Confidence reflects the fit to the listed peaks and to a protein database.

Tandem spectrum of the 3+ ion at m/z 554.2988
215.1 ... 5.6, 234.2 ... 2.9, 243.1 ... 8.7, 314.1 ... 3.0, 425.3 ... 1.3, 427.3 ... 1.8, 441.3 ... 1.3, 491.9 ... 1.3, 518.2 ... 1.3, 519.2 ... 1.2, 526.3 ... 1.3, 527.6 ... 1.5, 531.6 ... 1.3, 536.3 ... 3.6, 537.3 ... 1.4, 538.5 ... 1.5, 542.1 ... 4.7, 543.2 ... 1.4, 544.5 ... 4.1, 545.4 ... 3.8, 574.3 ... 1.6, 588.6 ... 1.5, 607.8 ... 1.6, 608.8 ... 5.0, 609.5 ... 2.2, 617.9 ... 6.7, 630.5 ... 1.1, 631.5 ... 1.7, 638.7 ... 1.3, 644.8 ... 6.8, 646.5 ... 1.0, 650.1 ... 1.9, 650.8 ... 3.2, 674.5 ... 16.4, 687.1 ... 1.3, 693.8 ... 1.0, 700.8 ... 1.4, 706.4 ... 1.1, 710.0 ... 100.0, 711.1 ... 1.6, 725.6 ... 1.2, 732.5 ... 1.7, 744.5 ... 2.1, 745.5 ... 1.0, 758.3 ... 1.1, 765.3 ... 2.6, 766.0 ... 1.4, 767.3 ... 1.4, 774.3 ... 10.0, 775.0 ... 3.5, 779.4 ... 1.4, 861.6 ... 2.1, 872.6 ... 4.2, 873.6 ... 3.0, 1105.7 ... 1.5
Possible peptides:
#1 LEALEPFESAEIK[Carbamidomethyl]K | low
#2 LEALEPFESAE[Carbamidomethyl]IKK | very low
Marked peaks (first sequence):
m/z 861.6: y7
m/z 617.9: y10^2+
m/z 674.5: y11^2+
m/z 710.0: y12^2+
m/z 774.3: y13^2+
m/z 243.1: b2
m/z 314.1: b3
m/z 215.1: a2

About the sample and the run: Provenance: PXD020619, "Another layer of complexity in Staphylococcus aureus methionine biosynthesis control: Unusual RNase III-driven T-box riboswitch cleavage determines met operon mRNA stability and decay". In terms of species, the sample is from Staphylococcus aureus subsp. aureus str. Newman. Sample details: strain: Newman; material: cells; medium: chemically defined medium without methionine; treatment: methionine addition after methionine deprivation; dose: 10 mM methionine; time: 60 min after methionine addition; method: Orbitrap Elite, label-free. Protein digestion was performed with trypsin. Frag. method: CID. Low-resolution MS/MS; allow 0.5 m/z on fragment masses.